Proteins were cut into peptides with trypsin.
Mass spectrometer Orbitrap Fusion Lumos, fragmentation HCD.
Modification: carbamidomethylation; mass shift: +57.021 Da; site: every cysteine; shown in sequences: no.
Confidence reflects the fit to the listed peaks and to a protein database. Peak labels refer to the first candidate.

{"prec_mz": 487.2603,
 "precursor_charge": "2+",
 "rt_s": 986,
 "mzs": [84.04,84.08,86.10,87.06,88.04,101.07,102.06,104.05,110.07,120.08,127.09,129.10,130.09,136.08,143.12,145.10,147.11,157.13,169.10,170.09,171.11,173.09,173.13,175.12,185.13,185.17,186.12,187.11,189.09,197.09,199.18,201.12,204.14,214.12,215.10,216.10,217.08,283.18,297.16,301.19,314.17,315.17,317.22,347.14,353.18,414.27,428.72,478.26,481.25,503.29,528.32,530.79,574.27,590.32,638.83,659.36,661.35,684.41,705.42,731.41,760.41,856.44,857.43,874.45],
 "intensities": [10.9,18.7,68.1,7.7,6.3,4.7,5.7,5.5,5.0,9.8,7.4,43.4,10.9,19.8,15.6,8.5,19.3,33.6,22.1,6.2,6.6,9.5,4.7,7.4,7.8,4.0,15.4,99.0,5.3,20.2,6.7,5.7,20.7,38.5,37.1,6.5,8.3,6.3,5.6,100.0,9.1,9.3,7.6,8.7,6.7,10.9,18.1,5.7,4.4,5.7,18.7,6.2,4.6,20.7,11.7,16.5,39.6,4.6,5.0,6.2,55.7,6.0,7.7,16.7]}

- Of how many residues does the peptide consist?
  It has 9 residues.

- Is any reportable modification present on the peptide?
  Modifications to report: none.

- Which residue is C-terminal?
  K, lysine.

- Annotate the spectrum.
  84.08 = immonium K-NH3, 86.10 = immonium L/I, 87.06 = immonium N, 104.05 = immonium M, 129.10 = y1-H2O, 130.09 = y1-NH3, 147.11 = y1, 186.12 = a2, 187.11 = y2-NH3, 197.09 = b2-NH3, 204.14 = y2, 214.12 = b2, 216.10 = internal-NT, 283.18 = y3-H2O, 297.16 = b3-H2O, 301.19 = y3, 315.17 = b3, 347.14 = internal-NTM, 414.27 = y4, 428.72 = y8-H2O²⁺, 478.26 = p-H2O²⁺, 528.32 = y5, 659.36 = y6, 760.41 = y7, 856.44 = y8-H2O, 857.43 = y8-NH3, 874.45 = y8

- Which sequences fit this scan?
  VNTMNIPGK - 0.99

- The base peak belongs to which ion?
  The peak at m/z 301.19 comes from y3, that is, the last 3 residues (PGK), charge 1+.